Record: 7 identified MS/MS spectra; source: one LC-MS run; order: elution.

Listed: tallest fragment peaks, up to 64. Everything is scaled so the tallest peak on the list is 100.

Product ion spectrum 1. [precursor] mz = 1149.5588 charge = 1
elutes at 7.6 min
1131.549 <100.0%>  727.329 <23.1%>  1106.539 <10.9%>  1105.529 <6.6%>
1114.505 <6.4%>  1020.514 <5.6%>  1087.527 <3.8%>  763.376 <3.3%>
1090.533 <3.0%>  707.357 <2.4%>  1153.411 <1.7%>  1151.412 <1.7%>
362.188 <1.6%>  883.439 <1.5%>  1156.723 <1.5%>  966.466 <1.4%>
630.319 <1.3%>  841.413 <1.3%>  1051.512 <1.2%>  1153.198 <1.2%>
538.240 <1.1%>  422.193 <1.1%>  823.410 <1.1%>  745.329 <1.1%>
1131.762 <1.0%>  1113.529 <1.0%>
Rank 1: ETRPAGDRTF
Match probability: 90%
Modified residues: none | Matched intensity: 73% | Cleavages seen: 4 of 9 | Protein match: HLA class I histocompatibility antigen, B alpha chain (HLA-B, P01889) | Residues: 256-265 | Observed mass: 1148.552 Da
Annotation:
1131.549 <100.0%>[prec-H2O]  727.329 <23.1%>[b7]  1106.539 <10.9%>[unknown]  1105.529 <6.6%>[unknown]
1114.505 <6.4%>[unknown]  1020.514 <5.6%>[y9]  1087.527 <3.8%>[unknown]  763.376 <3.3%>[y7]
1090.533 <3.0%>[unknown]  707.357 <2.4%>[unknown]  1153.411 <1.7%>[unknown]  1151.412 <1.7%>[unknown]
362.188 <1.6%>[unknown]  883.439 <1.5%>[b8]  1156.723 <1.5%>[unknown]  966.466 <1.4%>[b9-H2O]
630.319 <1.3%>[unknown]  841.413 <1.3%>[unknown]  1051.512 <1.2%>[unknown]  1153.198 <1.2%>[unknown]
538.240 <1.1%>[unknown]  422.193 <1.1%>[unknown]  823.410 <1.1%>[unknown]  745.329 <1.1%>[unknown]
1131.762 <1.0%>[unknown]  1113.529 <1.0%>[unknown]

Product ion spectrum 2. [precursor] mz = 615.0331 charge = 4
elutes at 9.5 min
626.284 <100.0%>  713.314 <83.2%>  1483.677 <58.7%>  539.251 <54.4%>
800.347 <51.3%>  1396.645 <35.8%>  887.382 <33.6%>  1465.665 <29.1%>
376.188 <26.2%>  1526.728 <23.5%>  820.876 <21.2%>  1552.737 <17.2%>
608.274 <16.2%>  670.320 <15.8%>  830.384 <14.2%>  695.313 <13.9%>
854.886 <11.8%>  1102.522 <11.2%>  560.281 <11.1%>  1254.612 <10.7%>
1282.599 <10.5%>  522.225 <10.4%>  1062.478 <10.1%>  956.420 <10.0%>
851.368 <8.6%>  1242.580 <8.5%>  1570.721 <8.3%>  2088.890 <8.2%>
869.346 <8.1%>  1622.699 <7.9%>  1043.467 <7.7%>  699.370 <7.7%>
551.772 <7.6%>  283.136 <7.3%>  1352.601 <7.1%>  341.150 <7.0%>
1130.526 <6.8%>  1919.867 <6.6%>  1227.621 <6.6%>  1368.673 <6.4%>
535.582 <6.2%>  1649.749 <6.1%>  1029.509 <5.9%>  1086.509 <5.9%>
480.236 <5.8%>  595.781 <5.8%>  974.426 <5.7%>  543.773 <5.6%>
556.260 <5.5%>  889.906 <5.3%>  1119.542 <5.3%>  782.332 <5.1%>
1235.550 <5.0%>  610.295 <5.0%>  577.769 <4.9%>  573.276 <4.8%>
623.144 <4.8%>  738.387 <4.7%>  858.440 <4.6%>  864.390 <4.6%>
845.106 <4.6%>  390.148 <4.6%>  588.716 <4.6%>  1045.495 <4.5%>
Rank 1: YFAKPRNQGGYGGSSSSSSYGSGR
Match probability: 90%
Modified residues: none | Matched intensity: 74% | Cleavages seen: 11 of 23 | Observed mass: 2456.103 Da
Annotation:
626.284 <100.0%>[y6]  713.314 <83.2%>[y7]  1483.677 <58.7%>[b14]  539.251 <54.4%>[y5]
800.347 <51.3%>[y8]  1396.645 <35.8%>[b13]  887.382 <33.6%>[y9]  1465.665 <29.1%>[b14-H2O]
376.188 <26.2%>[y4]  1526.728 <23.5%>[unknown]  820.876 <21.2%>[b16-NH3²⁺]  1552.737 <17.2%>[b15-H2O]
608.274 <16.2%>[y6-H2O]  670.320 <15.8%>[b12²⁺]  830.384 <14.2%>[unknown]  695.313 <13.9%>[y7-H2O]
854.886 <11.8%>[unknown]  1102.522 <11.2%>[b10-NH3]  560.281 <11.1%>[b10²⁺]  1254.612 <10.7%>[a11]
1282.599 <10.5%>[b11]  522.225 <10.4%>[y5-NH3]  1062.478 <10.1%>[unknown]  956.420 <10.0%>[y10-H2O]
851.368 <8.6%>[unknown]  1242.580 <8.5%>[unknown]  1570.721 <8.3%>[b15]  2088.890 <8.2%>[unknown]
869.346 <8.1%>[y9-H2O]  1622.699 <7.9%>[unknown]  1043.467 <7.7%>[unknown]  699.370 <7.7%>[unknown]
551.772 <7.6%>[b10-NH3²⁺]  283.136 <7.3%>[a2]  1352.601 <7.1%>[unknown]  341.150 <7.0%>[unknown]
1130.526 <6.8%>[unknown]  1919.867 <6.6%>[unknown]  1227.621 <6.6%>[unknown]  1368.673 <6.4%>[a13]
535.582 <6.2%>[unknown]  1649.749 <6.1%>[unknown]  1029.509 <5.9%>[unknown]  1086.509 <5.9%>[unknown]
480.236 <5.8%>[unknown]  595.781 <5.8%>[unknown]  974.426 <5.7%>[y10]  543.773 <5.6%>[unknown]
556.260 <5.5%>[unknown]  889.906 <5.3%>[unknown]  1119.542 <5.3%>[b10]  782.332 <5.1%>[y8-H2O]
1235.550 <5.0%>[unknown]  610.295 <5.0%>[internal PRNQGG]  577.769 <4.9%>[unknown]  573.276 <4.8%>[unknown]
623.144 <4.8%>[unknown]  738.387 <4.7%>[unknown]  858.440 <4.6%>[unknown]  864.390 <4.6%>[b17-NH3²⁺]
845.106 <4.6%>[unknown]  390.148 <4.6%>[unknown]  588.716 <4.6%>[unknown]  1045.495 <4.5%>[b9-NH3]

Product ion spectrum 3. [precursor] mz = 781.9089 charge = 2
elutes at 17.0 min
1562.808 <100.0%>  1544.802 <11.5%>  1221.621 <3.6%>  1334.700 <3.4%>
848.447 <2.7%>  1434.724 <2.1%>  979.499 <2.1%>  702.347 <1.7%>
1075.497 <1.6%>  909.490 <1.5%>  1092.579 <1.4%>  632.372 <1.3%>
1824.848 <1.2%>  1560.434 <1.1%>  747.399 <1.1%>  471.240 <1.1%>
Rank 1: EVIEIMTDRGSGKK
Match probability: 90%
Modified residues: none | Matched intensity: 85% | Cleavages seen: 7 of 13 | Observed mass: 1561.803 Da
Annotation:
1562.808 <100.0%>[prec]  1544.802 <11.5%>[unknown]  1221.621 <3.6%>[y11]  1334.700 <3.4%>[y12]
848.447 <2.7%>[y8]  1434.724 <2.1%>[unknown]  979.499 <2.1%>[y9]  702.347 <1.7%>[unknown]
1075.497 <1.6%>[unknown]  909.490 <1.5%>[unknown]  1092.579 <1.4%>[y10]  632.372 <1.3%>[y6]
1824.848 <1.2%>[unknown]  1560.434 <1.1%>[unknown]  747.399 <1.1%>[y7]  471.240 <1.1%>[b4]

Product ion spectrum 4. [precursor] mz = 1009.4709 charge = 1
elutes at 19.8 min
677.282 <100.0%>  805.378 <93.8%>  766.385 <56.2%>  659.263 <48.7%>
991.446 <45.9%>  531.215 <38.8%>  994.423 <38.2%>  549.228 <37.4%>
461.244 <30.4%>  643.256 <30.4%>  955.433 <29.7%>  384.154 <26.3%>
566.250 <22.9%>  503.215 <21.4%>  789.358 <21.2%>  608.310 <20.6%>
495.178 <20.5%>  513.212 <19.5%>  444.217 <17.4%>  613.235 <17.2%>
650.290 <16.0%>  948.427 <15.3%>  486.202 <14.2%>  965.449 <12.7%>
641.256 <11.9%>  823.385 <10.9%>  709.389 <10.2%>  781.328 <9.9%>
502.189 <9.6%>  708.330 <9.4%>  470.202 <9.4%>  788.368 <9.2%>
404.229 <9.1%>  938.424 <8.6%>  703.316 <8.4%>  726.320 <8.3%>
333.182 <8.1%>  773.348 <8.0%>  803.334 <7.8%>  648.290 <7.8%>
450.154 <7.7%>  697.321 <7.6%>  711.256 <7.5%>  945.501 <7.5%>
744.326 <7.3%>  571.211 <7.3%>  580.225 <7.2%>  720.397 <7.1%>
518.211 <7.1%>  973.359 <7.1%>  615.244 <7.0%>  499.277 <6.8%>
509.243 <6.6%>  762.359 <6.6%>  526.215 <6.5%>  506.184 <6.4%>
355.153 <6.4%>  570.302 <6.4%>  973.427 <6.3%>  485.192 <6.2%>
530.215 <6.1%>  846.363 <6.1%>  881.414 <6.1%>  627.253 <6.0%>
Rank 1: AGDGTFQKW
Match probability: 99%
Modified residues: none | Matched intensity: 49% | Cleavages seen: 7 of 8 | Observed mass: 1008.464 Da
Annotation:
677.282 <100.0%>[b7]  805.378 <93.8%>[b8]  766.385 <56.2%>[y6]  659.263 <48.7%>[b7-H2O]
991.446 <45.9%>[prec-H2O]  531.215 <38.8%>[b6-H2O]  994.423 <38.2%>[unknown]  549.228 <37.4%>[b6]
461.244 <30.4%>[y3]  643.256 <30.4%>[unknown]  955.433 <29.7%>[unknown]  384.154 <26.3%>[b5-H2O]
566.250 <22.9%>[unknown]  503.215 <21.4%>[unknown]  789.358 <21.2%>[unknown]  608.310 <20.6%>[y4]
495.178 <20.5%>[unknown]  513.212 <19.5%>[unknown]  444.217 <17.4%>[unknown]  613.235 <17.2%>[unknown]
650.290 <16.0%>[unknown]  948.427 <15.3%>[unknown]  486.202 <14.2%>[unknown]  965.449 <12.7%>[unknown]
641.256 <11.9%>[unknown]  823.385 <10.9%>[unknown]  709.389 <10.2%>[unknown]  781.328 <9.9%>[unknown]
502.189 <9.6%>[unknown]  708.330 <9.4%>[unknown]  470.202 <9.4%>[unknown]  788.368 <9.2%>[b8-NH3]
404.229 <9.1%>[internal FQK]  938.424 <8.6%>[y8]  703.316 <8.4%>[unknown]  726.320 <8.3%>[unknown]
333.182 <8.1%>[y2]  773.348 <8.0%>[unknown]  803.334 <7.8%>[unknown]  648.290 <7.8%>[unknown]
450.154 <7.7%>[unknown]  697.321 <7.6%>[unknown]  711.256 <7.5%>[unknown]  945.501 <7.5%>[unknown]
744.326 <7.3%>[unknown]  571.211 <7.3%>[unknown]  580.225 <7.2%>[unknown]  720.397 <7.1%>[unknown]
518.211 <7.1%>[unknown]  973.359 <7.1%>[unknown]  615.244 <7.0%>[unknown]  499.277 <6.8%>[unknown]
509.243 <6.6%>[unknown]  762.359 <6.6%>[unknown]  526.215 <6.5%>[unknown]  506.184 <6.4%>[unknown]
355.153 <6.4%>[unknown]  570.302 <6.4%>[unknown]  973.427 <6.3%>[unknown]  485.192 <6.2%>[unknown]
530.215 <6.1%>[unknown]  846.363 <6.1%>[unknown]  881.414 <6.1%>[y7]  627.253 <6.0%>[unknown]

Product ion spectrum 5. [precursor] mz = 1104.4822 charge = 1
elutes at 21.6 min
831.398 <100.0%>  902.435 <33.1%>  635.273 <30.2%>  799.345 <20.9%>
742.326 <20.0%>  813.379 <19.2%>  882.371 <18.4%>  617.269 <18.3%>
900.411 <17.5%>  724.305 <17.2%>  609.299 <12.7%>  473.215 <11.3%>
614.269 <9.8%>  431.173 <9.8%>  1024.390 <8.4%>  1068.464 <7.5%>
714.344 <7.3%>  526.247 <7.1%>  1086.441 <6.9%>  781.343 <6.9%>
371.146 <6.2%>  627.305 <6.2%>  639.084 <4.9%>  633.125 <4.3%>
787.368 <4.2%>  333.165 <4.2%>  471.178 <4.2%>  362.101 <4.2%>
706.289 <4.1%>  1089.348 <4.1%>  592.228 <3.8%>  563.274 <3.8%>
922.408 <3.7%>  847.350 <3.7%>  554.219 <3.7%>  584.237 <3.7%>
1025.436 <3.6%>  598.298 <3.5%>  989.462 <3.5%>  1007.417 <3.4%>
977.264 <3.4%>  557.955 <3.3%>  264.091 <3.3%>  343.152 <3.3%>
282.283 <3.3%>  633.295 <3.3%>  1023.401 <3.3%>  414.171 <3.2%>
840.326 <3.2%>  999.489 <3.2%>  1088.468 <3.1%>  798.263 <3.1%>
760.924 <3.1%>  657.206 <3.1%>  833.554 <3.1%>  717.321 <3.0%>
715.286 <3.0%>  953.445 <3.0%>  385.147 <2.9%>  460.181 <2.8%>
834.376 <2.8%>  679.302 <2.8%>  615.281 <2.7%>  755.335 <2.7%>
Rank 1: DSAPVGSQGTW
Match probability: 99%
Modified residues: none | Matched intensity: 65% | Cleavages seen: 9 of 10 | Protein match: Integrin alpha-X (ITGAX, P20702) | Residues: 849-859 | Observed mass: 1103.475 Da
Annotation:
831.398 <100.0%>[y8]  902.435 <33.1%>[y9]  635.273 <30.2%>[y6]  799.345 <20.9%>[b9]
742.326 <20.0%>[b8]  813.379 <19.2%>[y8-H2O]  882.371 <18.4%>[b10-H2O]  617.269 <18.3%>[y6-H2O]
900.411 <17.5%>[b10]  724.305 <17.2%>[b8-H2O]  609.299 <12.7%>[unknown]  473.215 <11.3%>[y4-H2O]
614.269 <9.8%>[b7]  431.173 <9.8%>[unknown]  1024.390 <8.4%>[unknown]  1068.464 <7.5%>[unknown]
714.344 <7.3%>[a8]  526.247 <7.1%>[unknown]  1086.441 <6.9%>[prec-H2O]  781.343 <6.9%>[b9-H2O]
371.146 <6.2%>[b4]  627.305 <6.2%>[unknown]  639.084 <4.9%>[unknown]  633.125 <4.3%>[unknown]
787.368 <4.2%>[unknown]  333.165 <4.2%>[unknown]  471.178 <4.2%>[unknown]  362.101 <4.2%>[unknown]
706.289 <4.1%>[unknown]  1089.348 <4.1%>[unknown]  592.228 <3.8%>[unknown]  563.274 <3.8%>[unknown]
922.408 <3.7%>[unknown]  847.350 <3.7%>[unknown]  554.219 <3.7%>[unknown]  584.237 <3.7%>[unknown]
1025.436 <3.6%>[unknown]  598.298 <3.5%>[unknown]  989.462 <3.5%>[y10]  1007.417 <3.4%>[unknown]
977.264 <3.4%>[unknown]  557.955 <3.3%>[unknown]  264.091 <3.3%>[unknown]  343.152 <3.3%>[unknown]
282.283 <3.3%>[unknown]  633.295 <3.3%>[unknown]  1023.401 <3.3%>[unknown]  414.171 <3.2%>[unknown]
840.326 <3.2%>[unknown]  999.489 <3.2%>[unknown]  1088.468 <3.1%>[unknown]  798.263 <3.1%>[unknown]
760.924 <3.1%>[unknown]  657.206 <3.1%>[unknown]  833.554 <3.1%>[unknown]  717.321 <3.0%>[y7-NH3]
715.286 <3.0%>[unknown]  953.445 <3.0%>[unknown]  385.147 <2.9%>[unknown]  460.181 <2.8%>[unknown]
834.376 <2.8%>[unknown]  679.302 <2.8%>[unknown]  615.281 <2.7%>[b7 iso1]  755.335 <2.7%>[unknown]

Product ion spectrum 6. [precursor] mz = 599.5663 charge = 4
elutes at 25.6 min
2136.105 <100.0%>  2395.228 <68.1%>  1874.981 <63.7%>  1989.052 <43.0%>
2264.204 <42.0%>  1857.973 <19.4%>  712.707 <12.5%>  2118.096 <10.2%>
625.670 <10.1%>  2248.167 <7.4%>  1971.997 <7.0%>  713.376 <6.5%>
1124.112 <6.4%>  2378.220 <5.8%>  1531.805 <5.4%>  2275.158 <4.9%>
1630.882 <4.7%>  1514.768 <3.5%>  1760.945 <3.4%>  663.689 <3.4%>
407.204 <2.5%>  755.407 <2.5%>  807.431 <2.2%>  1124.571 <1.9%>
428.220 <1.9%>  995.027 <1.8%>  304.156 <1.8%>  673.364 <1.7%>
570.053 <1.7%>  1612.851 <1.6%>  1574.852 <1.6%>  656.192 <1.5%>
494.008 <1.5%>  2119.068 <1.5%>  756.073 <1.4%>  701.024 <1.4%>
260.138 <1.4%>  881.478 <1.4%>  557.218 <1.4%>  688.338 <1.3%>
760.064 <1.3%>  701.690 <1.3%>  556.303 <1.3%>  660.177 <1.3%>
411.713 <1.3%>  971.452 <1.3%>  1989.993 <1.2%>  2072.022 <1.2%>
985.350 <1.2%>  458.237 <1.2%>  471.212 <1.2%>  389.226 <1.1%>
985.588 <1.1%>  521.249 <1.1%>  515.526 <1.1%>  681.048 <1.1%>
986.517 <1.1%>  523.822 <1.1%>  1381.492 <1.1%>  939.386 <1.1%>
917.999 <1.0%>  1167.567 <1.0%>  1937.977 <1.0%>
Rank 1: MKFNPFVTSDRSKNRKRHF
Match probability: 90%
Modified residues: none | Matched intensity: 86% | Cleavages seen: 8 of 18 | Observed mass: 2394.236 Da
Annotation:
2136.105 <100.0%>[y17]  2395.228 <68.1%>[prec]  1874.981 <63.7%>[y15]  1989.052 <43.0%>[y16]
2264.204 <42.0%>[y18]  1857.973 <19.4%>[y15-NH3]  712.707 <12.5%>[y17³⁺]  2118.096 <10.2%>[y17-H2O]
625.670 <10.1%>[y15³⁺]  2248.167 <7.4%>[unknown]  1971.997 <7.0%>[y16-NH3]  713.376 <6.5%>[unknown]
1124.112 <6.4%>[y18-NH3²⁺]  2378.220 <5.8%>[unknown]  1531.805 <5.4%>[y12]  2275.158 <4.9%>[unknown]
1630.882 <4.7%>[y13]  1514.768 <3.5%>[y12-NH3]  1760.945 <3.4%>[y14-NH3]  663.689 <3.4%>[y16³⁺]
407.204 <2.5%>[b3]  755.407 <2.5%>[y18³⁺]  807.431 <2.2%>[y13-NH3²⁺]  1124.571 <1.9%>[unknown]
428.220 <1.9%>[unknown]  995.027 <1.8%>[y16²⁺]  304.156 <1.8%>[unknown]  673.364 <1.7%>[unknown]
570.053 <1.7%>[unknown]  1612.851 <1.6%>[y13-H2O]  1574.852 <1.6%>[unknown]  656.192 <1.5%>[unknown]
494.008 <1.5%>[unknown]  2119.068 <1.5%>[y17-NH3]  756.073 <1.4%>[unknown]  701.024 <1.4%>[unknown]
260.138 <1.4%>[b2]  881.478 <1.4%>[unknown]  557.218 <1.4%>[unknown]  688.338 <1.3%>[unknown]
760.064 <1.3%>[unknown]  701.690 <1.3%>[unknown]  556.303 <1.3%>[unknown]  660.177 <1.3%>[unknown]
411.713 <1.3%>[unknown]  971.452 <1.3%>[unknown]  1989.993 <1.2%>[unknown]  2072.022 <1.2%>[unknown]
985.350 <1.2%>[unknown]  458.237 <1.2%>[internal NPFV]  471.212 <1.2%>[unknown]  389.226 <1.1%>[unknown]
985.588 <1.1%>[y7]  521.249 <1.1%>[b4]  515.526 <1.1%>[unknown]  681.048 <1.1%>[unknown]
986.517 <1.1%>[y16-NH3²⁺]  523.822 <1.1%>[unknown]  1381.492 <1.1%>[unknown]  939.386 <1.1%>[unknown]
917.999 <1.0%>[unknown]  1167.567 <1.0%>[b10]  1937.977 <1.0%>[unknown]

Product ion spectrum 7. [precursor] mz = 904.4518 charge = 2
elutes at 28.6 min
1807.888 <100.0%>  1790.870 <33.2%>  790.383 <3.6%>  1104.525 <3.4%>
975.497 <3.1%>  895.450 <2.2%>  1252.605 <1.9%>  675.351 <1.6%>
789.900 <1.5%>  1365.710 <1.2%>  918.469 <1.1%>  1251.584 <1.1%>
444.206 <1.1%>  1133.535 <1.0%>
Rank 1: QTVDLFEGKDMAAVQR
Match probability: 90%
Modified residues: none | Matched intensity: 77% | Cleavages seen: 8 of 15 | Protein match: Transgelin (TAGLN, Q01995) | Residues: 113-128 | Observed mass: 1806.889 Da
Annotation:
1807.888 <100.0%>[prec]  1790.870 <33.2%>[unknown]  790.383 <3.6%>[y7]  1104.525 <3.4%>[y10]
975.497 <3.1%>[y9]  895.450 <2.2%>[prec-H2O²⁺]  1252.605 <1.9%>[unknown]  675.351 <1.6%>[y6]
789.900 <1.5%>[y14²⁺]  1365.710 <1.2%>[unknown]  918.469 <1.1%>[y8]  1251.584 <1.1%>[y11]
444.206 <1.1%>[b4]  1133.535 <1.0%>[b10]

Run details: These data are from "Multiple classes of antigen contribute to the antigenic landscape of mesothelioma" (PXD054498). Organism: Homo sapiens. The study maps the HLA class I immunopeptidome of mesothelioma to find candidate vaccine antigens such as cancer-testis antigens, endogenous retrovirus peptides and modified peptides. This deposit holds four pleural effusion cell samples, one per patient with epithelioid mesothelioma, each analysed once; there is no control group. The sample: material: pleural effusion cells; clinical group: epithelioid malignant pleural mesothelioma; extract: HLA class I peptides (W6/32 immunoprecipitation). The analysis was done without digesting the sample with a protease. Spectrometer: Bruker Daltonics timsTOF series.